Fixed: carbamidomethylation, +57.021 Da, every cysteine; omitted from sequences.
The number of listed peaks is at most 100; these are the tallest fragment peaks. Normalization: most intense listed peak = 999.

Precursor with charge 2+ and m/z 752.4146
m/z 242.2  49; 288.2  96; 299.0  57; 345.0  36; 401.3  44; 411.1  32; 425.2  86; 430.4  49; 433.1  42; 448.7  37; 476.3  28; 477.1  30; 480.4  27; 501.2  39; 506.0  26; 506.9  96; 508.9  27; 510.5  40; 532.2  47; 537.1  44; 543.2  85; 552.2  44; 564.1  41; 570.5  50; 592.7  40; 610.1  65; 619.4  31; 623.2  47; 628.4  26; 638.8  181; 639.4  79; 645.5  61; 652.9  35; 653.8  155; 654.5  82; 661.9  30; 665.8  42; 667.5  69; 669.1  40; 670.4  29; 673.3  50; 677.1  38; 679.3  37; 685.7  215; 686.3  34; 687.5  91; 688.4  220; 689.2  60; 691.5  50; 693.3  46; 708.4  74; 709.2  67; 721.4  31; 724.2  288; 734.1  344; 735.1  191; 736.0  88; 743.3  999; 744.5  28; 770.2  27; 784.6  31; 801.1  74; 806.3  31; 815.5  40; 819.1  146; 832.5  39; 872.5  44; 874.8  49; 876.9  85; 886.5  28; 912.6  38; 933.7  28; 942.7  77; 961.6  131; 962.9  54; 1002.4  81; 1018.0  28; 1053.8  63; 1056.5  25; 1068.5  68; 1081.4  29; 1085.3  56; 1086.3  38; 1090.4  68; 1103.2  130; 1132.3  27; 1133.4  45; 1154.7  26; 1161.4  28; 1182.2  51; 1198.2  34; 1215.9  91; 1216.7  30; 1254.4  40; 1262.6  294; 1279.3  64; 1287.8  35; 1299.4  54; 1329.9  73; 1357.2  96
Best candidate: LQTAEEFGNIIIR (prob. 0.99)
PTMs: none; Chemical formula: C67H110N18O21; Monoisotopic mass: 1502.8093 Da; Mass error: +3.6 ppm; Matched intensity: 28%; Backbone bonds with an ion: 7 of 12; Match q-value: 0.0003; Protein: Transporter, hydrophobe/amphiphile efflux-1 (HAE1) family (Amuc_2042, B2UP81); Protein's organism: Akkermansia muciniphila; Observed mass: 1502.815 Da; Order taken from the database: L1-Q2, T3-E5, N9-I10, I12-R13
Peaks accounted for:
* 288.2 = y2
* 401.3 = y3
* 628.4 = y5
* 685.7 = y6
* 832.5 = y7
* 961.6 = y8
* 1262.6 = y11
* 242.2 = b2
* 543.2 = b5
* 815.5 = y7-NH3
* 654.5 = b6-H2O
* 743.3 = parent-H2O++

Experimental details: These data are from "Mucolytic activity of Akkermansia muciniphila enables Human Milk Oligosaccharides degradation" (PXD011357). Source organism: Akkermansia muciniphila ATCC BAA-835. The study asks whether Akkermansia muciniphila can grow on human milk and degrade human milk oligosaccharides using its mucin-degrading enzymes. Label-free proteomics compared cells grown in basal medium with purified mucin (15 h) against cells grown with 10% human milk (48 h), with 4 biological replicates each and each gel lane cut into three slices. Sample details: strain: Muc T (ATCC BAA-835); material: cells; genotype: wild type; medium: basal medium with 0.5% purified mucin; time: 15 h. The peptides result from digestion with trypsin. Precursors were fragmented using CID; instrument: LTQ Orbitrap. Expect fragment mass errors of up to 0.5 m/z.